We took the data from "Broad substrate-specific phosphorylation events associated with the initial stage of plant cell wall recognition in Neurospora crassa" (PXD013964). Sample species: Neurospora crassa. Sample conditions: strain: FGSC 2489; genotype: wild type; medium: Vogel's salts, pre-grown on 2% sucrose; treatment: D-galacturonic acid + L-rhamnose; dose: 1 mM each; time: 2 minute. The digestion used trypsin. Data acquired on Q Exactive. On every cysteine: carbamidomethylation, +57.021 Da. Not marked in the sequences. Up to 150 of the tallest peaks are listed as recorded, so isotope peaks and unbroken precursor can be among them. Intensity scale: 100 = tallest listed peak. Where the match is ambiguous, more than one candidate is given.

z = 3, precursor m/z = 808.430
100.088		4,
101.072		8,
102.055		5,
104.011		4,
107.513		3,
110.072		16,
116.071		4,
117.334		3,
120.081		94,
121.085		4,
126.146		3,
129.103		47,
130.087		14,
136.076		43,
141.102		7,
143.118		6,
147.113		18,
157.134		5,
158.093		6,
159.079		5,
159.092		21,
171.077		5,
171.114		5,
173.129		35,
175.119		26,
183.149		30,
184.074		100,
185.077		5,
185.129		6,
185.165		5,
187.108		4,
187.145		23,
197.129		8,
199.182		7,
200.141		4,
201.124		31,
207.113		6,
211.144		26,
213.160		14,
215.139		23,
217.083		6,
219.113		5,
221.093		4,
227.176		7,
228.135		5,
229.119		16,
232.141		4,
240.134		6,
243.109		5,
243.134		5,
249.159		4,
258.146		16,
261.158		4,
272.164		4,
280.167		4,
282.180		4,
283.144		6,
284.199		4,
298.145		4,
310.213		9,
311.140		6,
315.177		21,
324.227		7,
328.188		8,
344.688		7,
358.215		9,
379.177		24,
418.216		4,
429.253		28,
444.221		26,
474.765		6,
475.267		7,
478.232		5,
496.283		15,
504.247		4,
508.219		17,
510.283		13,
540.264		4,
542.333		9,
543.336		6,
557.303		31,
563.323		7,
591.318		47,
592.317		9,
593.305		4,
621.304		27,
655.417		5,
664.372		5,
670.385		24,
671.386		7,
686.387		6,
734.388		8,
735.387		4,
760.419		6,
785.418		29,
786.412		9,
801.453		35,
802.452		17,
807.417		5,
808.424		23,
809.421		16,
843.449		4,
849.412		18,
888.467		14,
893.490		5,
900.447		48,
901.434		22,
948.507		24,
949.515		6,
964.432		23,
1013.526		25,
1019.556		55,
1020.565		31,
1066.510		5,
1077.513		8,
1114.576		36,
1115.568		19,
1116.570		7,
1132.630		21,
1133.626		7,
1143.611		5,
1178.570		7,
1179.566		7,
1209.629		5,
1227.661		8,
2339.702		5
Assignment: KEYGIPIFAILTLDDIIEGM[Oxidation]R
Confidence: very high
Modified residues: oxidation on M20; Monoisotopic mass: 2422.2818 Da; Intensity explained: 52%; Cleavages seen: 17 of 20; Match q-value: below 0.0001; Protein: Orotate phosphoribosyltransferase (ura-5, Q7RVF7); Location: 191-211; Residues the ladder does not order: K1-E2, Y3-G4, G19-M20
Ion assignments:
* 102.055 = imm. E
* 120.081 = imm. F
* 121.085 = imm. F M+1
* 136.076 = imm. Y
* 158.093 = y(1)-NH3
* 175.119 = y(1)
* 240.134 = b(2)-H2O
* 258.146 = b(2)
* 315.177 = y(3)-CH4SO
* 324.227 = IPI internal
* 344.688 = b(6)++
* 358.215 = PIF internal
* 379.177 = y(3)
* 429.253 = PIFA internal
* 444.221 = y(4)-CH4SO
* 474.765 = b(8)++
* 478.232 = b(4)
* 508.219 = y(4)
* 510.283 = b(9)++
* 542.333 = PIFAI internal
* 543.336 = PIFAI internal M+1
* 557.303 = y(5)-CH4SO
* 563.323 = a(5)
* 591.318 = b(5)
* 592.317 = b(5) M+1
* 621.304 = y(5)
* 655.417 = PIFAIL internal
* 670.385 = y(6)-CH4SO
* 671.386 = y(6)-CH4SO M+1
* 734.388 = y(6)
* 735.387 = y(6) M+1
* 785.418 = y(7)-CH4SO
* 801.453 = b(7)
* 802.452 = b(7) M+1
* 849.412 = y(7)
* 893.490 = b(16)-NH3++
* 900.447 = y(8)-CH4SO
* 964.432 = y(8)
* 1013.526 = y(9)-CH4SO
* 1019.556 = b(9)
* 1020.565 = b(9) M+1
* 1077.513 = y(9)
* 1114.576 = y(10)-CH4SO
* 1132.630 = b(10)
* 1133.626 = b(10) M+1
* 1178.570 = y(10)
* 1179.566 = y(10) M+1
* 1227.661 = y(11)-CH4SO